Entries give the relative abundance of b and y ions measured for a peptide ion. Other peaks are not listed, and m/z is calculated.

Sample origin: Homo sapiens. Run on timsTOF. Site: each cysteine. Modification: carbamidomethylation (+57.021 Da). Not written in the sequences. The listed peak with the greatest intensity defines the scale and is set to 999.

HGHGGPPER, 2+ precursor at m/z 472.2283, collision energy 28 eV
332.147	356	b3
446.189	322	b5
498.267	322	y4
543.242	273	b6
555.289	185	y5
612.310	999	y6
749.369	210	y7
806.390	258	y8

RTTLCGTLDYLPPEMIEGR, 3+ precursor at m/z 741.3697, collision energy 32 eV
395.697	425	b7++
464.731	371	y8++
472.288	168	b4
509.753	688	b9++
591.285	999	b10++
632.318	473	b5
647.827	479	b11++
734.350	299	y6
767.385	132	y13++
831.403	401	y7
903.472	281	b8
928.456	550	y8
931.463	155	b16++
932.453	329	y16++
1018.499	293	b9
1033.500	269	y18++
1181.562	138	b10
1294.646	407	b11

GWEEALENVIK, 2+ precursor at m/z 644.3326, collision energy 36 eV
244.108	296	b2
260.197	539	y2
373.151	713	b3
473.308	354	y4
573.230	703	b5
602.351	553	y5
686.314	315	b6
715.435	572	y6
786.472	791	y7
915.515	999	y8
1044.557	325	y9